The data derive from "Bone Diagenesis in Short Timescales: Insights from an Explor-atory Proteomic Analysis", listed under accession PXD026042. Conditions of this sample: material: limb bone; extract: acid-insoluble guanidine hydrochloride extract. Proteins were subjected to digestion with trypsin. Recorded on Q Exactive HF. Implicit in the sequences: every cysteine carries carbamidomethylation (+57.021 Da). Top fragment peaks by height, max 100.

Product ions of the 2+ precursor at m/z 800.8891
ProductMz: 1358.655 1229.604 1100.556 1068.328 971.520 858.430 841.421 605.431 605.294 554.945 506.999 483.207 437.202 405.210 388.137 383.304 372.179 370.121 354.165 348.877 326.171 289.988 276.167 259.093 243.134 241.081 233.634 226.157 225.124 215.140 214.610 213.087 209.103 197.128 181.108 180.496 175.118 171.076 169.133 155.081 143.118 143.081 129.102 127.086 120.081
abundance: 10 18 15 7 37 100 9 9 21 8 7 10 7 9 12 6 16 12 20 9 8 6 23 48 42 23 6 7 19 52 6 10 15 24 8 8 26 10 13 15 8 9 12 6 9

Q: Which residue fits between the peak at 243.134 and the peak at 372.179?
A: The separation is 129.045, consistent with glutamate (E) at residue mass 129.043.

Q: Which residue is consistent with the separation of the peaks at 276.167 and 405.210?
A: For a gap of 129.043, the match is glutamate (E), with residue mass 129.043.

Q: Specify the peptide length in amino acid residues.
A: 14 residues.

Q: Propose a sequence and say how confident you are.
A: ELEEQ[Deamidated]LGPVAEETR (99%)

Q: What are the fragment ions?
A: y1 at 175.118 | y2 at 276.167 | y3 at 405.210 | y5 at 605.294 | y8 at 858.430 | y9 at 971.520 | y10 at 1100.556 | y11 at 1229.604 | y12 at 1358.655 | b2 at 243.134 | b3 at 372.179 | y8-17 at 841.421 | b2-18 at 225.124 | b3-18 at 354.165 | b4-18 at 483.207 | a2 at 215.140 | int(GP-28) at 127.086 | int(GP) at 155.081 | int(PV-28) at 169.133 | int(PV) at 197.128 | int(EE-18) at 241.081 | int(EE) at 259.093 | int(EEQ[Deamidated]) at 388.137

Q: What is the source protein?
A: Apolipoprotein E (Apoe, P02650, Rattus norvegicus), residues 87 to 100; the same sequence is also encoded elsewhere (other genes: 2).

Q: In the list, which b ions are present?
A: b2 and b3.

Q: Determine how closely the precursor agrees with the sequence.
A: Computed m/z 800.8887, giving +0.5 ppm error.